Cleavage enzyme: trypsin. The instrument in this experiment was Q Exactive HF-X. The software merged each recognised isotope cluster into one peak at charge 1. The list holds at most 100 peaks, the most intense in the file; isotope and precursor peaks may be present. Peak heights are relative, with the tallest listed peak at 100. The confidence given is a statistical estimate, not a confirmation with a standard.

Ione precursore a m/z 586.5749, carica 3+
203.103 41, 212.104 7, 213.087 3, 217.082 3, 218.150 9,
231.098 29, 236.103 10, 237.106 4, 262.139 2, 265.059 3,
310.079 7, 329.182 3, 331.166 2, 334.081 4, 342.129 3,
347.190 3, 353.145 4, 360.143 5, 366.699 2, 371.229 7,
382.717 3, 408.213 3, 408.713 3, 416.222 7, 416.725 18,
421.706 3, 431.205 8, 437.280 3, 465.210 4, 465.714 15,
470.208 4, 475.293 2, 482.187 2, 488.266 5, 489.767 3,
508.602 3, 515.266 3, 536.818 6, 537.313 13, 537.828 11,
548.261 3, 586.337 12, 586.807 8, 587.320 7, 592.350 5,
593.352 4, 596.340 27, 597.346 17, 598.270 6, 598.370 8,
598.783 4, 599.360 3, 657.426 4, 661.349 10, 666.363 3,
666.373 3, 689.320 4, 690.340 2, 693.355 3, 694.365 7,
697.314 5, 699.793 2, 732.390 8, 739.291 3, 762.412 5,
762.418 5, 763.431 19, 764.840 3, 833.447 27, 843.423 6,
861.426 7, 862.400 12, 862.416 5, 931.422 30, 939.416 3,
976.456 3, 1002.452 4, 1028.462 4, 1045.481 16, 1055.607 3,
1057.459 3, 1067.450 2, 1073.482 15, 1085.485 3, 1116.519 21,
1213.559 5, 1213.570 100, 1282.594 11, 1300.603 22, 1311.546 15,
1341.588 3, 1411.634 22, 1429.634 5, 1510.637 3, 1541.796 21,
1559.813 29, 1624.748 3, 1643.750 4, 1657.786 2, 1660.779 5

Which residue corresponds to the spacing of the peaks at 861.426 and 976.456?
The residue mass of aspartate (D) is 115.027, which matches the gap of 115.030.

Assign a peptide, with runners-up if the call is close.
1. TEESPAS[Phospho]DEAGEKEAK (95%)

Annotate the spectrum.
203.103 (a(2)), 213.087 (b(2)-H2O), 218.150 (y(2)), 231.098 (b(2)), 329.182 (y(3)-H2O), 342.129 (b(3)-H2O), 347.190 (y(3)), 360.143 (b(3)), 366.699 (y(7)++), 475.293 (y(4)), 661.349 (y(6)), 699.793 (y(13)++), 732.390 (y(7)), 843.423 (y(8)-H2O), 861.426 (y(8)), 976.456 (y(9)), 1045.481 (y(10)-H3PO4), 1116.519 (y(11)-H3PO4), 1213.570 (y(12)-H3PO4), 1300.603 (y(13)-H3PO4), 1311.546 (y(12)), 1429.634 (y(14)-H3PO4)

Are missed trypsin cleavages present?
1, C-terminal to K13.

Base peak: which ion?
The peak at m/z 1213.570 belongs to y(12)-H3PO4, i.e. the last 12 residues (PASDEAGEKEAK), charge 1+ after loss of phosphoric acid.

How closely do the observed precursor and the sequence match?
Calculated m/z: 586.5753; error: -0.7 ppm.

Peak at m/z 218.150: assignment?
The peak at m/z 218.150 is assigned to y(2), which represents the last 2 residues (AK), charge 1+.